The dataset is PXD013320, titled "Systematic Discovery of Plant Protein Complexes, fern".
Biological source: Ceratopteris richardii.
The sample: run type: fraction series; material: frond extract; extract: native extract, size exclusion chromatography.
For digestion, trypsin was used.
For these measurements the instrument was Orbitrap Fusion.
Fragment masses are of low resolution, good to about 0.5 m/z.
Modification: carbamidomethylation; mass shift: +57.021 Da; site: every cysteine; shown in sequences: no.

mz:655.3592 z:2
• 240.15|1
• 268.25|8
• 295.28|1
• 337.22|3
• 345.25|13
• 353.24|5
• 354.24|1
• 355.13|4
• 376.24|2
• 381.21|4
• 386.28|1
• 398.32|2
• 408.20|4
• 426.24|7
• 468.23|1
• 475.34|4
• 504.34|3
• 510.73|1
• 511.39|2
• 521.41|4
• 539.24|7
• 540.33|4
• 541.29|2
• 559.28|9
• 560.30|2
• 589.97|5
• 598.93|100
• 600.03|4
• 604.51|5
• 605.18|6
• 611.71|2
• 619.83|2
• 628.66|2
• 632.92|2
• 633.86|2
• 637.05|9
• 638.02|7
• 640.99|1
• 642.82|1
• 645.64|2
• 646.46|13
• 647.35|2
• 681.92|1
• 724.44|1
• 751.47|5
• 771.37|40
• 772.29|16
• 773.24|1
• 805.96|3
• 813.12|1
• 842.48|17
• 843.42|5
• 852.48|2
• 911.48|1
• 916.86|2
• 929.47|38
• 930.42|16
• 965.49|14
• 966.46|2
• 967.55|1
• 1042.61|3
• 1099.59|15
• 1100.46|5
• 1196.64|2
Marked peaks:
ion	m/z
b3	268.25
y3	345.25
a4	353.24
b4	381.21
a6	511.39
b6-H2O	521.41
b6	539.24
y5	559.28
y5 13C	560.30
y12++	598.93
precursor-H2O++	646.46
b8	751.47
y7	771.37
y7 13C	772.29
y8	842.48
y8 13C	843.42
y9	929.47
y9 13C	930.42
b10	965.49
b10 13C	966.46
y10	1042.61
y11	1099.59
y11 13C	1100.46
Proposed peptides:
1) IPGLSAPDVDGLR	99%
Modifications: none
Chemical formula: C57H96N16O19
Error: +0.1 ppm
Share of listed intensity explained: 76%
Bond coverage: 8 of 12